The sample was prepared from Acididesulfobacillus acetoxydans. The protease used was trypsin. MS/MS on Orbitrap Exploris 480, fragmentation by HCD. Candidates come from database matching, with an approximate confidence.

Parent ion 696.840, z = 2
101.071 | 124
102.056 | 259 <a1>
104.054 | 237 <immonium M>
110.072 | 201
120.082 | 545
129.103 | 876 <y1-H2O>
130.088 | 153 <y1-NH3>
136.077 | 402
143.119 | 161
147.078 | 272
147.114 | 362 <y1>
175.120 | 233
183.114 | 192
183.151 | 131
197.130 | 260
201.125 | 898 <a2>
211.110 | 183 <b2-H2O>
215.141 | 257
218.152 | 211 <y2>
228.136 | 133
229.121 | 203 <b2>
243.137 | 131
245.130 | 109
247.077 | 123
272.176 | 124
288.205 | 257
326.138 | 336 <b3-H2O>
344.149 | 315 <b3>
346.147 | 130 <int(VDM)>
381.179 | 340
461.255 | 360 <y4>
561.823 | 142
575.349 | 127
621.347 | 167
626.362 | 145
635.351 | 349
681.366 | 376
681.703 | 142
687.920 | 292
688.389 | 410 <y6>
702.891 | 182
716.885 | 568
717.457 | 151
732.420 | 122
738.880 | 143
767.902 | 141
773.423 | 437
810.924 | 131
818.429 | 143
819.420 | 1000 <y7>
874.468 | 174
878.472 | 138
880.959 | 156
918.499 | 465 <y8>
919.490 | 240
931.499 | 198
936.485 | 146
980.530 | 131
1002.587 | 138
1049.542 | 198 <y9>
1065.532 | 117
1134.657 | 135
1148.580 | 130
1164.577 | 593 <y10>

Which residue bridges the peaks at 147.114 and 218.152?
Spacing 71.038 -> alanine (A), residue mass 71.037.

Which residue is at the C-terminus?
It is lysine (K).

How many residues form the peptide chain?
It has 12 residues.

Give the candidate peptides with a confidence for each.
EVDMVMNLGWAK
Confidence: firm, 99%
Also possible: nothing close

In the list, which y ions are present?
y1, y2, y4, y6, y7, y8, y9 and y10.

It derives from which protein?
Deoxyribose-phosphate aldolase (deoC, A0A8S0Y0U5), residues 87 to 98.

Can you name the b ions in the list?
b2 and b3.